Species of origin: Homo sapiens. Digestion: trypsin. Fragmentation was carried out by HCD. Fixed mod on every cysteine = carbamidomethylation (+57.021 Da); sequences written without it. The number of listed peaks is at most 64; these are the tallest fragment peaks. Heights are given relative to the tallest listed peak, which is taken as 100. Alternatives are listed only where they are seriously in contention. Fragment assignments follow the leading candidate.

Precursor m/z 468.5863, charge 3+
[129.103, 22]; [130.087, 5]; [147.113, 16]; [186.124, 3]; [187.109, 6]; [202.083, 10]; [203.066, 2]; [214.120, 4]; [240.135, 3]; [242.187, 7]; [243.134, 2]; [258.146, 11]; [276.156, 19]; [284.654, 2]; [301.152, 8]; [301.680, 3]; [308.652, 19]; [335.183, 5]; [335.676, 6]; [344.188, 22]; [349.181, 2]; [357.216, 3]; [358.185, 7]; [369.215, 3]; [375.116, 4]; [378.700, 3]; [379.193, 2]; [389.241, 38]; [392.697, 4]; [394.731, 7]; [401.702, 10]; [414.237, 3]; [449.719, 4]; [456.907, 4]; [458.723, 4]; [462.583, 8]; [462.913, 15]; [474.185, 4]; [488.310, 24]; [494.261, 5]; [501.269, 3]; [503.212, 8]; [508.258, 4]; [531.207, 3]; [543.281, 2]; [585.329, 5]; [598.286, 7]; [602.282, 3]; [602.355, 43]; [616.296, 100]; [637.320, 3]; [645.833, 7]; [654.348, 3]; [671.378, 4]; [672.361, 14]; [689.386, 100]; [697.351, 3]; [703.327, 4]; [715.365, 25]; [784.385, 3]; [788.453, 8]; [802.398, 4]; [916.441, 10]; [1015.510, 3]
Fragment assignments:
| m/z | ion |
|---|---|
| 129.103 | y(1)-H2O |
| 130.087 | y(1)-NH3 |
| 147.113 | y(1) |
| 186.124 | internal-NV-CO |
| 187.109 | internal-VS |
| 202.083 | internal-SN |
| 203.066 | internal-DS |
| 214.120 | internal-NV |
| 242.187 | b(2) |
| 243.134 | internal-IE |
| 258.146 | y(2)-H2O |
| 276.156 | y(2) |
| 301.152 | internal-VSN |
| 301.680 | y(5)++ |
| 308.652 | b(6)++ |
| 349.181 | b(7)-H2O++ |
| 357.216 | b(3) |
| 358.185 | b(7)++ |
| 375.116 | internal-DSGD |
| 389.241 | y(3) |
| 392.697 | b(8)-H2O++ |
| 394.731 | y(7)++ |
| 401.702 | b(8)++ |
| 414.237 | internal-SNVI |
| 449.719 | b(9)-H2O++ |
| 458.723 | b(9)++ |
| 462.583 | prec-H2O+++ |
| 462.913 | prec-NH3+++ |
| 488.310 | y(4) |
| 501.269 | b(5) |
| 508.258 | b(10)++ |
| 585.329 | y(5)-NH3 |
| 598.286 | b(6)-H2O |
| 602.355 | y(5) |
| 616.296 | b(6) |
| 637.320 | y(12)-NH3++ |
| 645.833 | y(12)++ |
| 671.378 | y(6)-H2O |
| 672.361 | y(6)-NH3 |
| 689.386 | y(6) |
| 697.351 | b(7)-H2O |
| 715.365 | b(7) |
| 784.385 | b(8)-H2O |
| 788.453 | y(7) |
| 802.398 | b(8) |
| 916.441 | b(9) |
| 1015.510 | b(10) |
Sequences that fit: {"LKDSGDVSNVIEK": 0.99}
PTMs: none; Chemical formula: C59H102N16O23; Calculated mass: 1402.7304 Da; Cleavages seen: 11 of 12; Source protein: Rho-related BTB domain-containing protein 3 (RHOBTB3, O94955); Protein positions: 365-377; Precursor neutral mass: 1402.737 Da; Residues whose order the peaks leave open: S4-G5